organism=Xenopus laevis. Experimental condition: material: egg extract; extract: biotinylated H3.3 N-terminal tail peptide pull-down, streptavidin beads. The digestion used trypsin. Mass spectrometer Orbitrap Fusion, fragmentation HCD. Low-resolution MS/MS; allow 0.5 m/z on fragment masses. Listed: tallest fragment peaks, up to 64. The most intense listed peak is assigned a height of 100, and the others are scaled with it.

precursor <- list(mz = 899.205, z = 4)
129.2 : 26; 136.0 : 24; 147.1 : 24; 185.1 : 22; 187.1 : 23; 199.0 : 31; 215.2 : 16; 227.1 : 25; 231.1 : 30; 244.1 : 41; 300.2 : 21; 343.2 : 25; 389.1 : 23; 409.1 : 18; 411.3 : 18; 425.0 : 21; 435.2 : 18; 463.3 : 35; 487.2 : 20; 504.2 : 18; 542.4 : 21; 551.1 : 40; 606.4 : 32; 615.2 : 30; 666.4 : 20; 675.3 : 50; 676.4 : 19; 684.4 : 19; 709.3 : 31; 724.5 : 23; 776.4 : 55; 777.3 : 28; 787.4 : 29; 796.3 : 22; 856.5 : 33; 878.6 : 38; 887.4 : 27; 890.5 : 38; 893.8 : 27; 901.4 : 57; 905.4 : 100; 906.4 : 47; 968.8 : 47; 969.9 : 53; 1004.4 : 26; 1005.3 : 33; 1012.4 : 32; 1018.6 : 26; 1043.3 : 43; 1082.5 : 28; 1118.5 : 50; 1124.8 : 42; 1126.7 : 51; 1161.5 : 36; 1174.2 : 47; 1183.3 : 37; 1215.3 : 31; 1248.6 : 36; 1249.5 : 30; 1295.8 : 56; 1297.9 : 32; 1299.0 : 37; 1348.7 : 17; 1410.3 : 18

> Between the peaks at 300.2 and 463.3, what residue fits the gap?
The distance between the peaks is 163.1, which fits the residue mass of tyrosine (Y), 163.1.

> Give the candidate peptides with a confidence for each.
NANYKPVLVTEITDELHFYVQDVETGTQLEK (confidence 99%)

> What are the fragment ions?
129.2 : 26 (y1-H2O); 136.0 : 24 (immonium Y); 147.1 : 24 (y1); 185.1 : 22 (n/a); 187.1 : 23 (n/a); 199.0 : 31 (n/a); 215.2 : 16 (n/a); 227.1 : 25 (n/a); 231.1 : 30 (n/a); 244.1 : 41 (n/a); 300.2 : 21 (b3); 343.2 : 25 (n/a); 389.1 : 23 (y3); 409.1 : 18 (n/a); 411.3 : 18 (n/a); 425.0 : 21 (n/a); 435.2 : 18 (a4); 463.3 : 35 (b4); 487.2 : 20 (n/a); 504.2 : 18 (n/a); 542.4 : 21 (n/a); 551.1 : 40 (b10²⁺); 606.4 : 32 (n/a); 615.2 : 30 (b11²⁺); 666.4 : 20 (n/a); 675.3 : 50 (y6); 676.4 : 19 (y6 13C); 684.4 : 19 (n/a); 709.3 : 31 (n/a); 724.5 : 23 (n/a); 776.4 : 55 (y7); 777.3 : 28 (y7 13C); 787.4 : 29 (b7); 796.3 : 22 (n/a); 856.5 : 33 (n/a); 878.6 : 38 (n/a); 887.4 : 27 (y8-H2O); 890.5 : 38 (n/a); 893.8 : 27 (n/a); 901.4 : 57 (b16²⁺); 905.4 : 100 (y8); 906.4 : 47 (y8 13C); 968.8 : 47 (n/a); 969.9 : 53 (b17²⁺ or y25³⁺); 1004.4 : 26 (y9); 1005.3 : 33 (n/a); 1012.4 : 32 (n/a); 1018.6 : 26 (y17²⁺); 1043.3 : 43 (b18²⁺); 1082.5 : 28 (b10-H2O); 1118.5 : 50 (n/a); 1124.8 : 42 (b19²⁺); 1126.7 : 51 (y19²⁺); 1161.5 : 36 (n/a); 1174.2 : 47 (b20²⁺); 1183.3 : 37 (y20²⁺); 1215.3 : 31 (n/a); 1248.6 : 36 (n/a); 1249.5 : 30 (n/a); 1295.8 : 56 (b22²⁺); 1297.9 : 32 (y22²⁺); 1299.0 : 37 (n/a); 1348.7 : 17 (n/a); 1410.3 : 18 (n/a)